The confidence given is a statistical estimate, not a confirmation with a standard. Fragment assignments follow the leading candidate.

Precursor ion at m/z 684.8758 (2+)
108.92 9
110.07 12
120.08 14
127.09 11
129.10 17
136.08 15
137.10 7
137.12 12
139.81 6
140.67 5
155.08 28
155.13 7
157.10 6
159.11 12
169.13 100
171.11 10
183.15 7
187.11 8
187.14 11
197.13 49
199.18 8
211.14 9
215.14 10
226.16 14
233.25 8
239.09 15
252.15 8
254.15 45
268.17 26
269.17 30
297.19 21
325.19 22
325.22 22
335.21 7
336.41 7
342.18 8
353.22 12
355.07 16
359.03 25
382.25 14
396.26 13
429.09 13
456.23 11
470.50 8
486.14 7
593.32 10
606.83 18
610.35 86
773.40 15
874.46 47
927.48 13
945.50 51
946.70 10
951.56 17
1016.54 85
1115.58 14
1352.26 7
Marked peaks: int. GP-CO = 127.09 | a2 = 129.10 | imm. Y = 136.08 | y1-H2O = 137.12 | int. GP = 155.08 | y1 = 155.13 | b2 = 157.10 | int. PV-CO = 169.13 | int. VA = 171.11 | int. PV = 197.13 | a3 = 226.16 | y2-NH3 = 252.15 | b3 = 254.15 | int. PVA = 268.17 | y2 = 269.17 | int. GPVA = 325.19 | a4 = 325.22 | b4-H2O = 335.21 | int. PML = 342.18 | b4 = 353.22 | y3 = 382.25 | int. PMLN = 456.23 | y5-NH3 = 593.32 | y11(2+) = 606.83 | y5 = 610.35 | y6 = 773.40 | y7 = 874.46 | y8-H2O = 927.48 | y8 = 945.50 | y9 = 1016.54 | y10 = 1115.58
First choice: VGPVAATYPMLNK(+8), probability 99%
Molecular formula: C56[13C]6H101N13[15N]2O17S | Calculated monoisotopic mass: 1367.7363 Da | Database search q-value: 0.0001 | Source protein: Inositol-3-phosphate synthase 1 (ISYNA1, Q9NPH2) | Protein positions: 518-530 | Protein's organism: Homo sapiens | Precursor neutral mass: 1367.737 Da | Order taken from the database: V1-G2, P9-M10

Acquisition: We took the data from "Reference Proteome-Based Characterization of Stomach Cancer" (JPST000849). The sample material stems from Homo sapiens. Experimental condition: strain: SNU-1; material: cells; health: stomach cancer; fraction: fraction 7. Proteins were subjected to digestion with trypsin. The instrument in this experiment was Q Exactive; ions were fragmented by HCD.